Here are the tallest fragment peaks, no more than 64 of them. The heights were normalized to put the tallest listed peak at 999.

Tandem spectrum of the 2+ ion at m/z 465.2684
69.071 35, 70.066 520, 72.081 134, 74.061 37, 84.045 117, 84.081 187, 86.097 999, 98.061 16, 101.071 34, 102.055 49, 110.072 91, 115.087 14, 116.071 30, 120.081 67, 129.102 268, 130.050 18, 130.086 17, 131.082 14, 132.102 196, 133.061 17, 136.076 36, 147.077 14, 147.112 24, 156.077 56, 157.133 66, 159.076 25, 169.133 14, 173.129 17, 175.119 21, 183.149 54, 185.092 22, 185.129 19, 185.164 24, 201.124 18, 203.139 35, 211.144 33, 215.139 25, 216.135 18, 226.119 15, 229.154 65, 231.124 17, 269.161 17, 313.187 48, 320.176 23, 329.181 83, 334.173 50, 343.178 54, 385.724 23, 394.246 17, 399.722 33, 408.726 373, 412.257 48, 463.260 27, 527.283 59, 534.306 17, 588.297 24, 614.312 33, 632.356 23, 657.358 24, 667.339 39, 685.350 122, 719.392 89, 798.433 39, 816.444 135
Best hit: IPSKVDSAL
Estimated confidence: very likely, 95%
Modifications: none; Calculated monoisotopic mass: 928.5229 Da; Error: -0.8 ppm; Explained intensity: 64%; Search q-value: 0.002; Measured neutral mass: 928.522 Da
Fragment annotation: 86.097 -> imm(L/I), 70.066 -> imm(P), 408.726 -> y8²⁺, 132.102 -> y1, 84.081 -> imm(K-NH3), 816.444 -> y8, 72.081 -> imm(V), 719.392 -> y7, 527.283 -> internal PSKVD, 183.149 -> a2, 313.187 -> internal PSK, 412.257 -> internal PSKV, 798.433 -> b8, 203.139 -> y2, 211.144 -> b2, 399.722 -> b8²⁺, 614.312 -> internal PSKVDS, 159.076 -> internal SA, 632.356 -> y6, 185.092 -> internal PS, 185.129 -> y2-H2O, 216.135 -> internal SK, 131.082 -> internal SA-CO

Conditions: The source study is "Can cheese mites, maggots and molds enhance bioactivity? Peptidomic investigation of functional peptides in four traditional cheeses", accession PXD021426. Species in the dataset: Bos taurus and Ovis aries. Sample conditions: material: cheese; extract: water extract, Folch upper phase, C18 SPE peptides. Digestion protease: trypsin. Acquisition instrument: Q Exactive.